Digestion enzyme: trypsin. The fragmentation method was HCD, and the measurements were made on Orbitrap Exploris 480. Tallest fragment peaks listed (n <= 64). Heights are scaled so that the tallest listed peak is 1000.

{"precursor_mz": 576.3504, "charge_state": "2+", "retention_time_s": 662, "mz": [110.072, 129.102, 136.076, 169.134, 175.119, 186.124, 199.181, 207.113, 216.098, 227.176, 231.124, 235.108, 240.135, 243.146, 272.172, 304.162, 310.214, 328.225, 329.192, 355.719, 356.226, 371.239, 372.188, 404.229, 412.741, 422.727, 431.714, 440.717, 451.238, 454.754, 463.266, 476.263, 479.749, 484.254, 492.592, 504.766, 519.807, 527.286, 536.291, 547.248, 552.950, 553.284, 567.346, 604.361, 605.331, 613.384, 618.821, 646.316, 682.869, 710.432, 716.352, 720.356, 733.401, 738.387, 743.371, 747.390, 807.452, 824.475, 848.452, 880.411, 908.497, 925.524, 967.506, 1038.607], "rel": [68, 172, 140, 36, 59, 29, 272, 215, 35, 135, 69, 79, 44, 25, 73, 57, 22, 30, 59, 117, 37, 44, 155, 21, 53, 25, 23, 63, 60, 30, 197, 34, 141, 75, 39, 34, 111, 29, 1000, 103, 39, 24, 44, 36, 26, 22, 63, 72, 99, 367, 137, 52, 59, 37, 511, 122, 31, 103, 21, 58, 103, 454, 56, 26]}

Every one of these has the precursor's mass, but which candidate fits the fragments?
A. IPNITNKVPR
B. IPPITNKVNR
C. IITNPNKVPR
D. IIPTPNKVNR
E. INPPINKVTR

IITNPNKVPR, listed as C. How many b and y ions match? 6 for A, 3 for B, 14 for C, 6 for D and 3 for E.

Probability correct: 0.99
Matched peaks: 175.119 y1; 272.172 y2; 371.239 y3; 613.384 y5; 710.432 y6; 355.719 y6 2+; 824.475 y7; 412.741 y7 2+; 925.524 y8; 463.266 y8 2+; 1038.607 y9; 519.807 y9 2+; 227.176 b2; 328.225 b3; 807.452 y7-NH3; 404.229 y7-NH3 2+; 908.497 y8-NH3; 454.754 y8-NH3 2+; 310.214 b3-H2O; 199.181 a2; 567.346 prec-H2O 2+